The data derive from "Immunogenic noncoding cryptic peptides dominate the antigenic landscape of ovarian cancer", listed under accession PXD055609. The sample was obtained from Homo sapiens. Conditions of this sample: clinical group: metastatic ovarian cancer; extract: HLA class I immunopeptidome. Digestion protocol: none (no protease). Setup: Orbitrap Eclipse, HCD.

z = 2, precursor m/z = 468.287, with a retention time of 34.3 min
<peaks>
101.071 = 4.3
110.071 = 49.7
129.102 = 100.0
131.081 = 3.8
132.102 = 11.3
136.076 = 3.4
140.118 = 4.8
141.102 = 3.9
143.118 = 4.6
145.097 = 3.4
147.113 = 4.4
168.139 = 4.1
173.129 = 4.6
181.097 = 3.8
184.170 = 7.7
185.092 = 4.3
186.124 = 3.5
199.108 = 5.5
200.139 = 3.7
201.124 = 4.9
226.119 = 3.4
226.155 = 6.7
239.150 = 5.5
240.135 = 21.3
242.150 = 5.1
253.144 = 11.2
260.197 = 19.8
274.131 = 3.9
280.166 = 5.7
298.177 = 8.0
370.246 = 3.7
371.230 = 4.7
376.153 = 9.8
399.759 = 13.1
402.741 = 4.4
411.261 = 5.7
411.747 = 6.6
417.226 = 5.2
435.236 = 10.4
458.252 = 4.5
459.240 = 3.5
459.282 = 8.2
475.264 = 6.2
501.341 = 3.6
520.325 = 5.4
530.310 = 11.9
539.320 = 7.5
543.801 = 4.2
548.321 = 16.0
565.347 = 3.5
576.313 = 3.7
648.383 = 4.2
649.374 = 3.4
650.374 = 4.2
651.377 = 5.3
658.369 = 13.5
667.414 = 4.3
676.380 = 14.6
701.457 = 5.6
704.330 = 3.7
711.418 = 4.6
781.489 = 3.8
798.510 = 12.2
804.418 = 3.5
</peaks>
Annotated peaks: 132.102: y_1; 260.197: y_2; 501.341: y_4; 701.457: y_6; 798.510: y_7; 399.759: y_7^2; 435.236: b_4; 548.321: b_5; 676.380: b_6; 402.741: b_7^2; 370.246: y_3-H2O; 371.230: y_3-NH3; 781.489: y_7-NH3; 417.226: b_4-H2O; 530.310: b_5-H2O; 658.369: b_6-H2O; 520.325: a_5; 648.383: a_6; 459.282: precursor-H2O^2; 280.166: internal PTV-H2O; 298.177: internal PTV; 411.261: internal PTVL; 539.320: internal PTVLQ; 667.414: internal PTVLQK; 101.071: imm. Q; 110.071: imm. H
Sequences that fit:
#1 HPTVLQKL	almost certain, 99%
Chemical formula: C43H74N12O11
Theoretical neutral mass: 934.5600 Da
Backbone bonds with an ion: 6 of 7
Precursor neutral mass: 934.559 Da
Order taken from the database: T3-V4